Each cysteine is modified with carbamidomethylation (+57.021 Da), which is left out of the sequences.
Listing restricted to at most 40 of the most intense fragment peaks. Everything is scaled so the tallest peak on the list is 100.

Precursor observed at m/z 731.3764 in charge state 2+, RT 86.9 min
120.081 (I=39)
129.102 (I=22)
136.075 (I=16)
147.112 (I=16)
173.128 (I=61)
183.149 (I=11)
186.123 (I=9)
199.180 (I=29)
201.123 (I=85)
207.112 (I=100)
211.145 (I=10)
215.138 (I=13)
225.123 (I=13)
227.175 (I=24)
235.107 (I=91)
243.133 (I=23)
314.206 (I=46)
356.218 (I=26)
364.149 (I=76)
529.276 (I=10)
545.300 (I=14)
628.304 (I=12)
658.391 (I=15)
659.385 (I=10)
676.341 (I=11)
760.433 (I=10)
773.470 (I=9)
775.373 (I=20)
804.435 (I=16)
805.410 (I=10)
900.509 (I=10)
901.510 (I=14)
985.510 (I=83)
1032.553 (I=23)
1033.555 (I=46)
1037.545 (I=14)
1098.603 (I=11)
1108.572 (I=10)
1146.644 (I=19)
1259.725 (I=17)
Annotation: 120.08 [F immonium], 136.08 [Y immonium], 183.15 [int(LP-CO)], 207.11 [a2], 211.15 [int(LP)], 215.14 [int(EL-CO)], 225.12 [int(EL-H2O)], 235.11 [b2], 243.13 [int(EL)], 364.15 [b3], 529.28 [int(PIFGN)], 628.30 [y5], 676.34 [int(PIFGNF)], 775.37 [y6], 985.51 [y8], 1098.60 [y9]
Putative IDs:
1. SFELPIFGNFKY, probability 80%
Neutral mass: 1460.738 Da

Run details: Organism(s): Nasonia vitripennis. Proteolytic enzyme: trypsin. Acquired on Q Exactive HF.